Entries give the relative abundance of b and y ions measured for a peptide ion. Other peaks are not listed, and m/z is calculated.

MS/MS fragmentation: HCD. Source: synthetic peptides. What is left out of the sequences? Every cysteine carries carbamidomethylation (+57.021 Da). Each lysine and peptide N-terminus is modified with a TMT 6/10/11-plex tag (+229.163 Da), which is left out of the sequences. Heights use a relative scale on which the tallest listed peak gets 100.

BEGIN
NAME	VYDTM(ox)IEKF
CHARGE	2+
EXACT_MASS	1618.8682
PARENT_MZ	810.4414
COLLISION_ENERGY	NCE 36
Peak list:
329.239,71(b1) 492.302,25(b2) 523.344,45(y2) 607.329,100(b3) 652.387,34(y3) 708.377,33(b4) 727.902,3(b8++) 765.471,21(y4)
855.412,7(b5) 968.496,3(b6) 1013.554,4(y6) 1097.539,4(b7) 1128.581,1(y7) 1291.644,3(y8)
END

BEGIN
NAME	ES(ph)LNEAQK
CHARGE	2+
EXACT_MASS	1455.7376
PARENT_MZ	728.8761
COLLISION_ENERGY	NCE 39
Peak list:
359.213,64(b1) 376.276,100(y1) 504.334,37(y2) 526.211,8(b2) 575.371,52(y3) 704.414,24(y4) 818.457,25(y5) 931.541,21(y6)
END

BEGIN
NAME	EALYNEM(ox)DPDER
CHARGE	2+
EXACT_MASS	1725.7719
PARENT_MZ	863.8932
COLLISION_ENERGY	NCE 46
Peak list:
175.119,43(y1) 304.162,100(y2) 359.213,42(b1) 419.188,2(y3) 430.250,46(b2) 516.241,42(y4) 543.334,29(b3) 706.397,11(b4)
820.440,9(b5) 949.483,2(b6)
END

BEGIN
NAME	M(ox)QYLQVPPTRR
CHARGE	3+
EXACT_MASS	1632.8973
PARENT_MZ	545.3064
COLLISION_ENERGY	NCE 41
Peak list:
166.114,2(y2++) 175.119,100(y1) 216.638,1(y3++) 265.164,18(y4++) 313.690,91(y5++) 331.220,5(y2) 363.224,6(y6++) 377.206,12(b1)
427.254,4(y7++) 432.268,3(y3) 483.796,4(y8++) 505.264,55(b2) 529.320,36(y4) 565.327,7(y9++) 626.373,95(y5) 629.357,9(y10++)
668.328,50(b3) 725.442,10(y6) 730.400,3(b10++) 781.412,33(b4) 853.500,5(y7) 909.470,18(b5) 966.584,2(y8) 1008.539,2(b6)
1257.706,2(y10)
END

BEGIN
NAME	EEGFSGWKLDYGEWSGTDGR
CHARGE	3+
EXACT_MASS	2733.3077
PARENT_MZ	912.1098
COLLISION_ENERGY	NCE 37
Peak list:
175.119,11(y1) 232.140,100(y2) 347.167,3(y3) 359.213,20(b1) 488.255,12(b2) 505.237,7(y5) 545.277,7(b3) 592.269,6(y6)
690.372,24(b8++) 692.345,10(b4) 746.914,10(b9++) 778.348,16(y7) 779.377,13(b5) 804.427,64(b10++) 836.399,8(b6) 856.926,7(y13++)
885.959,5(b11++) 914.470,8(b12++) 964.412,7(y9) 978.991,14(b13++) 1022.478,5(b7) 1072.031,4(b14++) 1127.475,32(y10) 1188.558,5(y19++)
1252.094,8(b18++) 1280.605,6(b19++) 1355.586,5(y12)
END